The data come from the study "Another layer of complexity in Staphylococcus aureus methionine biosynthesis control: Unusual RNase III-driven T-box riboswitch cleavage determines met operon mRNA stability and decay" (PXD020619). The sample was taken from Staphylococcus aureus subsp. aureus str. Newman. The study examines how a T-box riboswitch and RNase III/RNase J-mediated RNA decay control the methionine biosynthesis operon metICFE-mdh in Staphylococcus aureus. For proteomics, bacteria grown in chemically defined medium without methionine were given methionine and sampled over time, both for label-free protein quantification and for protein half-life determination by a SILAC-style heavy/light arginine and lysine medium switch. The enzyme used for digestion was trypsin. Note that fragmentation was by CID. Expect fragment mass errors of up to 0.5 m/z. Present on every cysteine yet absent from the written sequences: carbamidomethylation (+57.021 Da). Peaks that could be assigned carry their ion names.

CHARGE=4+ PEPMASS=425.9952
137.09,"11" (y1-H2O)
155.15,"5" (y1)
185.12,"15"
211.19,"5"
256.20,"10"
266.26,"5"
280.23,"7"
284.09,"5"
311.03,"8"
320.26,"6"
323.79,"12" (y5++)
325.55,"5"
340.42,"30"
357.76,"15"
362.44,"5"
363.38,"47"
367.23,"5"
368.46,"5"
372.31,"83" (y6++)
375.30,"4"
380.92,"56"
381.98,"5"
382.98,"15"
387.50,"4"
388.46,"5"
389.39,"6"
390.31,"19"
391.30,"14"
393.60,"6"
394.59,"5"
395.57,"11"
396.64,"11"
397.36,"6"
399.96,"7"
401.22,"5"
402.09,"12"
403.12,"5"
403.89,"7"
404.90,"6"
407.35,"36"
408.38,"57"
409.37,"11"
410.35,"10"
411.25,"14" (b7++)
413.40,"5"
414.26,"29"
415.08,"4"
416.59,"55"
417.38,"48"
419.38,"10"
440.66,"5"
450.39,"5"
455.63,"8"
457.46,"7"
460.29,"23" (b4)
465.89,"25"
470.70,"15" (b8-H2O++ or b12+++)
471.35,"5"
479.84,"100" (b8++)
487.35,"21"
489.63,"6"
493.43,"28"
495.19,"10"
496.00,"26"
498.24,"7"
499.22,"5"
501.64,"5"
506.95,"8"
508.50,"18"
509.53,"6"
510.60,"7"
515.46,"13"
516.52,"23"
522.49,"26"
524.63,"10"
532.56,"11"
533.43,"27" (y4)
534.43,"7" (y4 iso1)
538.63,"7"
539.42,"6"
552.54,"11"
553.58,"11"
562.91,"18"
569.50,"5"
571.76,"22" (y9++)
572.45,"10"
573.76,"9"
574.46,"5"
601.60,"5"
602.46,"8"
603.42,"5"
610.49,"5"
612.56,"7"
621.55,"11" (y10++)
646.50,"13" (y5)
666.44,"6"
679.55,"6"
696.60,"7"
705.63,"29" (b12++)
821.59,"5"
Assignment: SK(+8)VHVFDHPLIQHK(+8) [0.99]
Modified residues: a heavy SILAC label on K2 and a heavy SILAC label on K14
Monoisotopic mass: 1699.9493 Da
Precursor error: +1.4 ppm
Share of listed intensity explained: 26%
Bonds covered: 8 of 13
Source protein: Uracil phosphoribosyltransferase (upp, A6QIV6)
Position in protein: 2-15
Organism: Staphylococcus aureus